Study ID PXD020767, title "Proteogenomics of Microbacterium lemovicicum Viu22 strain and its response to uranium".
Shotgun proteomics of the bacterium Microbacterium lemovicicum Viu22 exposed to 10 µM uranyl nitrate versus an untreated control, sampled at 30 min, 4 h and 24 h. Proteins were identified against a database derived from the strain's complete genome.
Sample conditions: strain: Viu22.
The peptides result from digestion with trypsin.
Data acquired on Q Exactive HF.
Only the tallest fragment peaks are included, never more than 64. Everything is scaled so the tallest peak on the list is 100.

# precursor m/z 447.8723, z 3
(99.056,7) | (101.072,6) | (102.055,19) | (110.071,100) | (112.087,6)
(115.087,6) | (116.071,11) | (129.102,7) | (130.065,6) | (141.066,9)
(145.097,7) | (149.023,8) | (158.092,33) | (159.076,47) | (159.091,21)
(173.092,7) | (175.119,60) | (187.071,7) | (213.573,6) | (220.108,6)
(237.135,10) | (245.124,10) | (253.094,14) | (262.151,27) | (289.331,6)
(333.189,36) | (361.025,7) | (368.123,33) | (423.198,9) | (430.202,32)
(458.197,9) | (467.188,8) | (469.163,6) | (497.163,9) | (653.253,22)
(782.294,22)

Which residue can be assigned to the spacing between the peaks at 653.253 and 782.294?
Observed difference: 129.041. Matching residue: glutamate (E). Residue mass: 129.043.

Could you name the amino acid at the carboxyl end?
Arginine (R).

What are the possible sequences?
DAVHDDELNASR
Conf.: confident

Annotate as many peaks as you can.
E immonium 102.06; H immonium 110.07; R-NH3 immonium 112.09; y1-NH3 158.09; a2 159.08; y1 175.12; b2 187.07; internal-VH 237.14; y2-NH3 245.12; internal-HD 253.09; y2 262.15; y3 333.19; internal-HDD 368.12; b4 423.20; y4-NH3 430.20; internal-VHDD 467.19; internal-HDDE 497.16; b6 653.25; b7 782.29